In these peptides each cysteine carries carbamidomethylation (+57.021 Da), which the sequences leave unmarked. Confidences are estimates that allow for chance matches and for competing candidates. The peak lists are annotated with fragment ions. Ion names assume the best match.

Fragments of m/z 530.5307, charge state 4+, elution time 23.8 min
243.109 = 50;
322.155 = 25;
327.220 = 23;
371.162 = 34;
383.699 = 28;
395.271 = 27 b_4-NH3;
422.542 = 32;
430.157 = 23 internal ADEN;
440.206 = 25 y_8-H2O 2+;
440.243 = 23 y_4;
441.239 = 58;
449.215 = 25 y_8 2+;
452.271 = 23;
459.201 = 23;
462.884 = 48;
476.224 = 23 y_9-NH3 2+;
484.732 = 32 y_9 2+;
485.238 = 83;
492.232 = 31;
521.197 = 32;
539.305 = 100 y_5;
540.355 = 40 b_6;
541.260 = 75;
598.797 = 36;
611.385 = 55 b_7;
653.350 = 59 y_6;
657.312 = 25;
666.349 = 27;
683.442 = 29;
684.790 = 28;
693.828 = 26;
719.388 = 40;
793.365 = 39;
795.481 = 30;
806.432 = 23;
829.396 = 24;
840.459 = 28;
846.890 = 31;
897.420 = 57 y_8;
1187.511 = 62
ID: AKVIAGAANNQLADENVHGAR
Est. probability: 90%
Other possibilities: none in contention
PTMs: none
Elemental formula: C88H147N31O30
Calculated mass: 2118.0930 Da
Error: +0.3 ppm
Explained intensity: 33%
Backbone bonds with an ion: 7 of 20
Measured neutral mass: 2118.094 Da

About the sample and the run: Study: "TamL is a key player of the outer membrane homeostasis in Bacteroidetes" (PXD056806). The sample under study is from Flavobacterium johnsoniae. Sample conditions: medium: CYE medium. Proteolysis: trypsin. Instrument | timsTOF Pro.